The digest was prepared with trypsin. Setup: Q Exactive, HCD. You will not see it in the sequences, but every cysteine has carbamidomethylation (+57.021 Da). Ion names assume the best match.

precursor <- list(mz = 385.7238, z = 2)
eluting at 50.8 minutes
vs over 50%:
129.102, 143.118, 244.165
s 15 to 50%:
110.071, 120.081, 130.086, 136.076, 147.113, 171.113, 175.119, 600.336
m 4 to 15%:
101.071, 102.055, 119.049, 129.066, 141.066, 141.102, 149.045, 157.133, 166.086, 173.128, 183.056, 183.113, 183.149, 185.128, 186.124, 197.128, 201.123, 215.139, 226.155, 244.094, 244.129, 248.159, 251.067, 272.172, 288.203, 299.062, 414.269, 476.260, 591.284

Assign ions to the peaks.
129.102 y1-H2O; 130.086 y1-NH3; 143.118 a2; 147.113 y1; 171.113 b2; 226.155 y2-H2O; 244.094 internal ADG; 244.165 y2; 414.269 y4; 600.336 y6

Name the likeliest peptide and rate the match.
{"GLADGLPK": "95%"}

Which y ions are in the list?
y1, y2, y4 and y6.

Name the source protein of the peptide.
Uncharacterized protein (D9Q98_004864, A0A9D4TN15), residues 197 to 204.